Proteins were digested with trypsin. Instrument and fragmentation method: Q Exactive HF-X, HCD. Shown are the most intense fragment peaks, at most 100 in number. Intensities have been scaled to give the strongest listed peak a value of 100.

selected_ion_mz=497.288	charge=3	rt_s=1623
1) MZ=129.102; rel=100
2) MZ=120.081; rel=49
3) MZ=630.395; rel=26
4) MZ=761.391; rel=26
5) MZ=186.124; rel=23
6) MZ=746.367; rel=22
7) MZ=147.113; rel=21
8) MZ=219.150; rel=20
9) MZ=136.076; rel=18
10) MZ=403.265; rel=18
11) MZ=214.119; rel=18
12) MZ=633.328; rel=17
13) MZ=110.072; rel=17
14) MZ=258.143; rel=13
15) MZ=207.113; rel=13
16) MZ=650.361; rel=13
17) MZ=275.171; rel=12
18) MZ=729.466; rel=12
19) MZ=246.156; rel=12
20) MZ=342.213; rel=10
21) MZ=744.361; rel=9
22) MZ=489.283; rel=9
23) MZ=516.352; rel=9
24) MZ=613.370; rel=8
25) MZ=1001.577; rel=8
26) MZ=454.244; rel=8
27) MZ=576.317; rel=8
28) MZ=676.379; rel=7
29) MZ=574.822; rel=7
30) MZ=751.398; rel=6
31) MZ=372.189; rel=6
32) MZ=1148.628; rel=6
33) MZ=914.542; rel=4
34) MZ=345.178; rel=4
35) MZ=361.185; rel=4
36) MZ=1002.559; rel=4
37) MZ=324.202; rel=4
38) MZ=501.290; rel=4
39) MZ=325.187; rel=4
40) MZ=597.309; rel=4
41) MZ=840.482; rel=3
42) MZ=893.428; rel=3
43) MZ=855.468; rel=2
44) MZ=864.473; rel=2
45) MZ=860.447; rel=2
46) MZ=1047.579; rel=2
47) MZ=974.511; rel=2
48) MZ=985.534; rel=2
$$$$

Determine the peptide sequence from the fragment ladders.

The precursor appears at m/z 497.288 with charge 3+; its neutral mass is 1488.842 Da.

y-ion ladder, read starting at the C-terminus, from H2O plus a proton (19.018):
y1 147.113: +128.095 = K
y2 275.171: +128.058 = Q
y3 403.265: +128.094 = K
y4 516.352: +113.087 = L/I
y5 630.395: +114.043 = N
y6 729.466: +99.071 = V
y8 914.542: +185.076 = a gap that fits A + N, or G + Q (order open)
y9 1001.577: +87.035 = S
y10 1148.628: +147.051 = F
Delta (MH+ - last y): 341.22 = an unassigned stretch

Take a proton (1.007) as the start and read the b series from the N-terminus:
b(n) 342.213: +341.206 = an unassigned stretch
b(n) 489.283: +147.070 = F
b(n) 576.317: +87.034 = S
b(n) 633.328: +57.011 = G
b(n) 761.391: +128.063 = Q
b(n) 860.447: +99.056 = V

Combined: [341.206 Da]FSGQVNLKQK. These steps give only the mass of each gap. Any L could be I.

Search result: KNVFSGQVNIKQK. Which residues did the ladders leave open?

Gap 341.206 -> KNV (341.206)
The whole peptide comes to 1488.841 Da, against 1488.842 measured.

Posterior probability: 0.99
Peak labels:
mz,ion
147.113,y1
275.171,y2
403.265,y3
516.352,y4
630.395,y5
729.466,y6
914.542,y8
1001.577,y9
501.290,y9^2+
1148.628,y10
574.822,y10^2+
342.213,b3
489.283,b4
576.317,b5
633.328,b6
761.391,b7
860.447,b8
974.511,b9
129.102,y1-H2O
258.143,y2-NH3
613.370,y5-NH3
840.482,y7-NH3
324.202,b3-H2O
325.187,b3-NH3
744.361,b7-NH3
372.189,b7-H2O^2+
186.124,int. NV-CO
214.119,int. NV
361.185,int. NVF
120.081,F immonium